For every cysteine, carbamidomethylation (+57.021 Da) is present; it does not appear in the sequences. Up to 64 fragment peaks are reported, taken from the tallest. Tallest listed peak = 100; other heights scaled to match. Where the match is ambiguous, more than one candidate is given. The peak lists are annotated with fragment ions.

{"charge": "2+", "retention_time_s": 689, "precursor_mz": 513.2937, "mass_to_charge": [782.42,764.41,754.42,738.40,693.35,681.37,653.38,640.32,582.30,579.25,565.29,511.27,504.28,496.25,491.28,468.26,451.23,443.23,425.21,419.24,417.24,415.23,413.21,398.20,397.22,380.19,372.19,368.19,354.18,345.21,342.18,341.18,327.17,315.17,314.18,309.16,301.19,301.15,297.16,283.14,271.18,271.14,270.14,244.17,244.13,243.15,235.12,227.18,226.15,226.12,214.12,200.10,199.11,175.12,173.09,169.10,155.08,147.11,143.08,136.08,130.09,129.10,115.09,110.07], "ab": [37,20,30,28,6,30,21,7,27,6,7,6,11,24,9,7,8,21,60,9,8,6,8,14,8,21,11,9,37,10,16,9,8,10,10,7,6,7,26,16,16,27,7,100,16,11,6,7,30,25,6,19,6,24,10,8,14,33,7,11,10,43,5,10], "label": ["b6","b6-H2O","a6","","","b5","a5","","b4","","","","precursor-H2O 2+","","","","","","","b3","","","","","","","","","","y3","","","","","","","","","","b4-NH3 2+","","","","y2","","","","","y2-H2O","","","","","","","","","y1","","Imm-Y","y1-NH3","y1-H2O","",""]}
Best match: RYVYVTPK (near certain, 99%)
Monoisotopic mass: 1024.5706 Da; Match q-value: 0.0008

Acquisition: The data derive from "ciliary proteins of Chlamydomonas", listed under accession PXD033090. Species sampled: Chlamydomonas reinhardtii. Sample conditions: strain: 21gr (CC-1690, mt+); genotype: wild type; material: cilia. Proteins were digested with trypsin. Instrument used: Q Exactive HF. Fragmentation used: HCD.